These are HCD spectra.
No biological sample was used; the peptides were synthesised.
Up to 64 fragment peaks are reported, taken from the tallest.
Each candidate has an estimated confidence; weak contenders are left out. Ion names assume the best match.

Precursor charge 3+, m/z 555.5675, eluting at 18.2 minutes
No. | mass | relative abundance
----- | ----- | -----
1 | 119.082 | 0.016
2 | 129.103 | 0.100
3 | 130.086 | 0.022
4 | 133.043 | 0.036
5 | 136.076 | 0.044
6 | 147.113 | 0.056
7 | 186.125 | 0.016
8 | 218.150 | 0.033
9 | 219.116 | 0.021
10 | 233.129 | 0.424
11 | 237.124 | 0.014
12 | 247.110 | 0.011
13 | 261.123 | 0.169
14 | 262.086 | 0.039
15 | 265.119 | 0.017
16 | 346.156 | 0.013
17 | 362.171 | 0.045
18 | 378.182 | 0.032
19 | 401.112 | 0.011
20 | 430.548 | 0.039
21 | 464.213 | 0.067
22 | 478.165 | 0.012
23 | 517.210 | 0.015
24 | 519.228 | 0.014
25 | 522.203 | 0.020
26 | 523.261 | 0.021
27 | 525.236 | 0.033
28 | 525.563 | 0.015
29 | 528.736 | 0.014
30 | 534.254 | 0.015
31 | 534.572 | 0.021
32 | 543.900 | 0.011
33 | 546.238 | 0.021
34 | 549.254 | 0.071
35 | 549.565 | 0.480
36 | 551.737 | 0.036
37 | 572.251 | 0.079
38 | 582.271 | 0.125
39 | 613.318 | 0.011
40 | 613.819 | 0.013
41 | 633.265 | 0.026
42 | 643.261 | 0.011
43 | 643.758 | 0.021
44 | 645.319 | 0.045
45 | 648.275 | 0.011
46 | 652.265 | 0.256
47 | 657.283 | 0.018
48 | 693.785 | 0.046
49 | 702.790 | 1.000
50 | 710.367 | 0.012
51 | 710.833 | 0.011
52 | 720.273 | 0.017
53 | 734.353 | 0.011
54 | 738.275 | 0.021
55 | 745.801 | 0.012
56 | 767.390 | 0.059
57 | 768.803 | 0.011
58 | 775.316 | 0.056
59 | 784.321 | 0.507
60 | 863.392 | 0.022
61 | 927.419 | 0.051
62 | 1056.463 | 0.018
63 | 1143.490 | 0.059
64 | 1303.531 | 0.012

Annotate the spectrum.
702.790 y12++, 784.321 y13++, 549.565 p-H2O+++, 233.129 a2, 652.265 y11++, 261.123 b2, 582.271 y5, 129.103 y1-H2O, 572.251 y10++, 464.213 y8++, 1143.490 y10, 767.390 y7, 147.113 y1, 775.316 y13-H2O++, 927.419 y8, 693.785 y12-H2O++, 362.171 b3, 136.076 imm(Y), 262.086 int. TC[Carbamidomethyl], 133.043 imm(C(cam)), 218.150 y2, 378.182 y3, 130.086 y1-NH3, 643.758 y11-NH3++, 738.275 b6, 522.203 b4, 1056.463 y9, 720.273 b6-H2O, 265.119 int. YT, 186.125 int. GK, 237.124 int. YT-CO, 528.736 y9++, 346.156 int. C[Carbamidomethyl]GK, 710.367 y6, 1303.531 y11, 247.110 int. YT-H2O, 643.261 y11-H2O++

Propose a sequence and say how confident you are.
PYTC[Carbamidomethyl]SEC[Carbamidomethyl]GKGFC[Carbamidomethyl]AK (confidence 99%)

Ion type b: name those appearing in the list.
b2, b3, b4 and b6.

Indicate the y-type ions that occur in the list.
y1, y2, y3, y5, y6, y7, y8, y9, y10, y11, y12 and y13.